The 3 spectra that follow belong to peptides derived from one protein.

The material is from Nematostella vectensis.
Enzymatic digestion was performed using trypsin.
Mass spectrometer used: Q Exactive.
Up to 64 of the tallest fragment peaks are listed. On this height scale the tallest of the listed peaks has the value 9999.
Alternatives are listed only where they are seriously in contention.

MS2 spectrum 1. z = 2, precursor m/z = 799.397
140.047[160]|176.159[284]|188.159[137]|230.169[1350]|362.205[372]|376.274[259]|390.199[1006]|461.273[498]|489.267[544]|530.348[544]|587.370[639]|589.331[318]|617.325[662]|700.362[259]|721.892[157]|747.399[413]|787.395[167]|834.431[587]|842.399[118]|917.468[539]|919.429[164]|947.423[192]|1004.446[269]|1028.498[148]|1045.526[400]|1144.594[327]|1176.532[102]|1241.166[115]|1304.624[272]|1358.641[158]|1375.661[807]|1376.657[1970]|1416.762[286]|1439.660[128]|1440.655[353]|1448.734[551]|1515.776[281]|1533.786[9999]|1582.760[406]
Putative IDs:
  [TMT6plex]-C[Carbamidomethyl]VQM[Oxidation]SC[Carbamidomethyl]GPGK[TMT6plex], probability 99%
Peak identities:
| m/z | ion |
|---|---|
| 230.169 | intact tag |
| 390.199 | b1 |
| 617.325 | b3 |
| 587.370 | y4 |
| 834.431 | y6 |
| 530.348 | y3 |
| 489.267 | b2 |
| 917.468 | y7-CH4SO |
| 461.273 | a2 |
| 747.399 | y5 |
| 1045.526 | y8-CH4SO |
| 362.205 | a1 |
| 1144.594 | y9-CH4SO |
| 589.331 | a3 |
| 1004.446 | b7-CH4SO |
| 700.362 | b4-CH4SO |
| 376.274 | y1 |
| 947.423 | b6-CH4SO |
| 787.395 | b5-CH4SO |

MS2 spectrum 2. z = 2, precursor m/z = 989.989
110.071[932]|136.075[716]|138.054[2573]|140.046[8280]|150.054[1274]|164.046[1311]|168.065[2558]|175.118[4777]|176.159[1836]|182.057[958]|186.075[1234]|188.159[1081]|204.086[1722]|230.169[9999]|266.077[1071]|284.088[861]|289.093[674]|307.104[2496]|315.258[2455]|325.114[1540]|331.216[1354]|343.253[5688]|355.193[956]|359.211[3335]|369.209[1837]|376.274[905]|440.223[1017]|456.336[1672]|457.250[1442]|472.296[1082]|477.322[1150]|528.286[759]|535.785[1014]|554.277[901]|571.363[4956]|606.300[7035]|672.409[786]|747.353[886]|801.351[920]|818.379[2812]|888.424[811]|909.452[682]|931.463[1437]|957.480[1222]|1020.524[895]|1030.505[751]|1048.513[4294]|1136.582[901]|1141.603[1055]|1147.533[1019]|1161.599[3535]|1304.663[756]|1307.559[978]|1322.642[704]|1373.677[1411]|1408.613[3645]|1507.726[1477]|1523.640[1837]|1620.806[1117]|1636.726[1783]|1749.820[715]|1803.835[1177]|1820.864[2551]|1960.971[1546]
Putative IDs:
  [TMT6plex]-LIDTC[Carbamidomethyl]SEIPDC[Carbamidomethyl]ASIR, probability 99%
Peak identities:
| m/z | ion |
|---|---|
| 230.169 | intact tag |
| 606.300 | y5 |
| 343.253 | b1 |
| 571.363 | b3 |
| 175.118 | y1 |
| 1048.513 | b7 |
| 1408.613 | y12 |
| 1161.599 | b8 |
| 818.379 | y7 |
| 315.258 | a1 |
| 1523.640 | y13 |
| 1636.726 | y14 |
| 456.336 | b2 |
| 931.463 | y8 |
| 1373.677 | b10 |
| 1147.533 | y10 |
| 1307.559 | y11 |
| 801.351 | y7-NH3 |
| 1020.524 | a7 |
| 672.409 | b4 |
| 1030.505 | b7-H2O |

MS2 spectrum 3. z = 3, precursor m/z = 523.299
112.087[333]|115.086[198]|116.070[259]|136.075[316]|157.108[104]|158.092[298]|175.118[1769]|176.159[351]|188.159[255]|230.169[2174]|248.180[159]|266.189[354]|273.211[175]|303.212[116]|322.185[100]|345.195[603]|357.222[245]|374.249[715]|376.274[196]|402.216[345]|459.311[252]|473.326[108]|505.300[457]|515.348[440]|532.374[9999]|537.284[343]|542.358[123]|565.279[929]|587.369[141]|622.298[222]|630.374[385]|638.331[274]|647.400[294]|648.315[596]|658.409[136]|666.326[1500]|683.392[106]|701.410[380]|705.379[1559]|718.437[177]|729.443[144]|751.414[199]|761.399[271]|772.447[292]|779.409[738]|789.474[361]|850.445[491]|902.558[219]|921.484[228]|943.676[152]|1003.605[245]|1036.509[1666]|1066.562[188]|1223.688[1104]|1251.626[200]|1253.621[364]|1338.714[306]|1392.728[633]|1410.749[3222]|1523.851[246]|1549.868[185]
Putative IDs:
  [TMT6plex]-DGYTLAADK[TMT6plex]R, probability 99%
Peak identities:
| m/z | ion |
|---|---|
| 532.374 | y2 |
| 230.169 | intact tag |
| 175.118 | y1 |
| 1036.509 | b8 |
| 666.326 | b4 |
| 1223.688 | y9 |
| 565.279 | b3 |
| 779.409 | b5 |
| 345.195 | b1 |
| 648.315 | b4-H2O |
| 850.445 | b6 |
| 515.348 | y2-NH3 |
| 630.374 | y3-NH3 |
| 701.410 | y4-NH3 |
| 789.474 | y5 |
| 402.216 | b2 |
| 537.284 | a3 |
| 112.087 | imm R-NH3 |
| 136.075 | imm Y |
| 158.092 | y1-NH3 |
| 647.400 | y3 |
| 772.447 | y5-NH3 |
| 638.331 | a4 |
| 761.399 | b5-H2O |
| 1003.605 | y7 |
| 921.484 | b7 |
| 902.558 | y6 |
| 751.414 | a5 |
| 718.437 | y4 |
| 157.108 | y1-H2O |

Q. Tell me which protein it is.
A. EGF-like domain-containing protein (NEMVEDRAFT_v1g182469, A7RVN4).

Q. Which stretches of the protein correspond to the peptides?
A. CVQMSCGPGK (163-172), DGYTLAADKR (339-348), LIDTCSEIPDCASIR (446-460).

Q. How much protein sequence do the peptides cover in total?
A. 35 out of 564 residues (6%).